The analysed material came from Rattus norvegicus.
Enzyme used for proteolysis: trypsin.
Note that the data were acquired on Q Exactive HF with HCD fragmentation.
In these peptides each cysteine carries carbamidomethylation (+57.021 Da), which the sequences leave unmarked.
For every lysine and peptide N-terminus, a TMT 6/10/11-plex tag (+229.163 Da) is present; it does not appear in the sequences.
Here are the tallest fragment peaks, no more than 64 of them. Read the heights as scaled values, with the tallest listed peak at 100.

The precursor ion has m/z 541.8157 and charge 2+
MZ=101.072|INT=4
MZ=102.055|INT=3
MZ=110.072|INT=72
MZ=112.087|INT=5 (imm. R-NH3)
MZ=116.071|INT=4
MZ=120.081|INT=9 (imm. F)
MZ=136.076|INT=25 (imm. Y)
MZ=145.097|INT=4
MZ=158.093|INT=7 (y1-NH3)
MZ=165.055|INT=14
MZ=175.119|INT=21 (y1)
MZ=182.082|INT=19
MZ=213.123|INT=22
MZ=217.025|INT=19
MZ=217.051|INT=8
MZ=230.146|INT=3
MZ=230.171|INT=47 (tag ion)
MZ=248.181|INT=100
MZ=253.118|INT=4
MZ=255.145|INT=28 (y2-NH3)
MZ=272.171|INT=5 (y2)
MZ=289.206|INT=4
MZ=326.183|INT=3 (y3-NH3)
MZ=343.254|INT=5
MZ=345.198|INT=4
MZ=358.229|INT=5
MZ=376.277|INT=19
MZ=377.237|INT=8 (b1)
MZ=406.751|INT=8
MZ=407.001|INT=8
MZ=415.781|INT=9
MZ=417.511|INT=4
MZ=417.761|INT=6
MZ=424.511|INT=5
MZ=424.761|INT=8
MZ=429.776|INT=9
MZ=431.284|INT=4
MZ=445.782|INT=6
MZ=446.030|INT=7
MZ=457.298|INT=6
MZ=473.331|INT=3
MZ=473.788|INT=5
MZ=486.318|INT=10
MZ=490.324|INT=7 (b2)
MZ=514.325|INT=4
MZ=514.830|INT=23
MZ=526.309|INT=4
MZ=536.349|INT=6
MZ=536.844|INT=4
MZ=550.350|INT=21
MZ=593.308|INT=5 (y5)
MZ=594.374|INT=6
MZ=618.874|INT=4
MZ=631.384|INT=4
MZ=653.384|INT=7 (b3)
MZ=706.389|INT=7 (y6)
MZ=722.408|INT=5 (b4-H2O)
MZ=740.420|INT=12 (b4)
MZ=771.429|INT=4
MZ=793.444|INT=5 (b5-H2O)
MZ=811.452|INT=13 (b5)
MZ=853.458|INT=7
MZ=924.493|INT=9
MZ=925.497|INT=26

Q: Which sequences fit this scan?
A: FLYSAPR, probability 99%

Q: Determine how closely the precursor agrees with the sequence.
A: The theoretical value, m/z 541.8134, yields a relative error of +4.2 ppm.

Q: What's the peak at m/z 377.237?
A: The ion b1 gives the peak at m/z 377.237; it corresponds to the first residue (F), charge 1+.

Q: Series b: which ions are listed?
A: b1, b2, b3, b4 and b5.

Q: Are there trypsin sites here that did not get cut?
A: None were missed.